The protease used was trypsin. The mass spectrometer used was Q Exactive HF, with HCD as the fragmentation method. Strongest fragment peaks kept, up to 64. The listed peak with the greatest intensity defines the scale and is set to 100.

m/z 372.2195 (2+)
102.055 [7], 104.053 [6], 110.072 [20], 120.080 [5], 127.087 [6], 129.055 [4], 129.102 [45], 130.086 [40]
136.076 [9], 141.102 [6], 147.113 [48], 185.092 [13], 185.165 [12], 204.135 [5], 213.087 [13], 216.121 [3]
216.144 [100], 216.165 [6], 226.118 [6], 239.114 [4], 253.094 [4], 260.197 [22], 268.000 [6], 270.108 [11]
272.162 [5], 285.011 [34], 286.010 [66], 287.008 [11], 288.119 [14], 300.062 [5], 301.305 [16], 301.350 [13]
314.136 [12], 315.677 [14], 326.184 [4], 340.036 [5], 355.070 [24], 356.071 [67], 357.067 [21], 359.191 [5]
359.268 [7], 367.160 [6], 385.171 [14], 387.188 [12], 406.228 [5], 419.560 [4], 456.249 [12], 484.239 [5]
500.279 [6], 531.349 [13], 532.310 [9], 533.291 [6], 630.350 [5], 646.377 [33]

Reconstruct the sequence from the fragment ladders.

The 2+ precursor at m/z 372.2195 corresponds to a neutral mass of 742.424 Da.

y series | from C-terminus | start H2O + H+ (19.018):
y1 147.113: +128.095 = K
y2 260.197: +113.084 = L/I
y3 359.268: +99.071 = V
y5 531.349: +172.081 = possibly A + T (order not shown)
y6 646.377: +115.028 = D
Remaining mass between the last y ion and MH+: 97.05 = P

Reading the b ions from the N-terminus, with a proton (1.007) as the start:
b2 213.087: +212.080 = possibly D + P (order not shown)
b3 314.136: +101.049 = T
b4 385.171: +71.035 = A
b5 484.239: +99.068 = V
(MH+ - H2O) less the final b ion: 241.18 = possibly K + L/I (order not shown)

PDTAVLK, calculated mass 742.423 Da, is the peptide that was matched. The ladders do not distinguish L from I.

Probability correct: 99%
Peaks accounted for: [(147.113, "y1+"), (129.102, "y1-H2O+"), (130.086, "y1-NH3+"), (646.377, "y6+"), (260.197, "y2+"), (385.171, "b4+"), (288.119, "int(DTA)"), (185.092, "a2+"), (531.349, "y5+"), (213.087, "b2+"), (387.188, "int(DTAV)"), (314.136, "b3+"), (270.108, "int(DTA-H2O)"), (359.268, "y3+"), (367.160, "b4-H2O+"), (272.162, "int(TAV)"), (484.239, "b5+")]